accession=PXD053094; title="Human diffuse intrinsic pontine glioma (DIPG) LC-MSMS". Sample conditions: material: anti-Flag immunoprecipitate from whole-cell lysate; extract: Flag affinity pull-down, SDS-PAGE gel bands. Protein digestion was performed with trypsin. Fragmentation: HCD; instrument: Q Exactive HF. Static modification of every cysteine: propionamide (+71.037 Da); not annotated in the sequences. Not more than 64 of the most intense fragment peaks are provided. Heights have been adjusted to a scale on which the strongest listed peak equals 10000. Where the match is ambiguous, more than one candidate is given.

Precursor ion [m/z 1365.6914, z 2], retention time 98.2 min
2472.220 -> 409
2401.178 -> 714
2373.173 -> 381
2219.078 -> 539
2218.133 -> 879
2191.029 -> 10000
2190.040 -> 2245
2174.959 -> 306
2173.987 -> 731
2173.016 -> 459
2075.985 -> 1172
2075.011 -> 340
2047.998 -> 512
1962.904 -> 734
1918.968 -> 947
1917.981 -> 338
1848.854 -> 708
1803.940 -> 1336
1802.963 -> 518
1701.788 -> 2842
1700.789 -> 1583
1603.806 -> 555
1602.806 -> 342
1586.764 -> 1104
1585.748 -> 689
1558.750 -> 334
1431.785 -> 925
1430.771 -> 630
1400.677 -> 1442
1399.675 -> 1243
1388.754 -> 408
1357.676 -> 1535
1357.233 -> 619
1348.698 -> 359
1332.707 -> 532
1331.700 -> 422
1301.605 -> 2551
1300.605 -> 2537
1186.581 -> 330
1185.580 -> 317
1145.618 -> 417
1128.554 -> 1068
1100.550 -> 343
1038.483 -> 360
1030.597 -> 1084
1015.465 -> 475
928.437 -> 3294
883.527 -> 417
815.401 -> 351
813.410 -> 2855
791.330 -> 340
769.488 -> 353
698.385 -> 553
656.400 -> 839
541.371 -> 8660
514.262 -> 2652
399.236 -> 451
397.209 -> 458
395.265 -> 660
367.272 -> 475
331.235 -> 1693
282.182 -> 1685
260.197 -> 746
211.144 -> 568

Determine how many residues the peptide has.
The peptide has 24 residues.

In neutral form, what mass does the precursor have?
2729.368 Da, i.e. (m/z − 1.00728) × 2.

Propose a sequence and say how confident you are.
RIEDALDDSIGDVWDFNLDPIALK
Probability correct: 99%
Other possibilities: none close

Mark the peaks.
internal PI at 211.144; y2 at 260.197; internal PIA at 282.182; y3 at 331.235; internal PIAL at 395.265; internal DPIA at 397.209; b3 at 399.236; b4 at 514.262; y5 at 541.371; y6 at 656.400; b6 at 698.385; y7 at 769.488; b7 at 813.410; y8 at 883.527; b8 at 928.437; b9 at 1015.465; y9 at 1030.597; y20-NH3^2+ at 1100.550; b10 at 1128.554; y10 at 1145.618; b11 at 1185.580; b11 M+1 at 1186.581; b12 at 1300.605; b12 M+1 at 1301.605; y11 at 1331.700; y11 M+1 at 1332.707; b13 at 1399.675; b13 M+1 at 1400.677; y12 at 1430.771; y12 M+1 at 1431.785; b14 at 1585.748; b14 M+1 at 1586.764; y14 at 1602.806; y14 M+1 at 1603.806; b15 at 1700.789; b15 M+1 at 1701.788; y17 at 1917.981

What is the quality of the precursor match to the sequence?
The error is +4.9 ppm, given a calculated m/z of 1365.6847.

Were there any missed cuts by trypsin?
1 found, after R1.

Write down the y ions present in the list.
y2, y3, y5, y6, y7, y8, y9, y10, y11, y12, y14 and y17.

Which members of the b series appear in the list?
b3, b4, b6, b7, b8, b9, b10, b11, b12, b13, b14 and b15.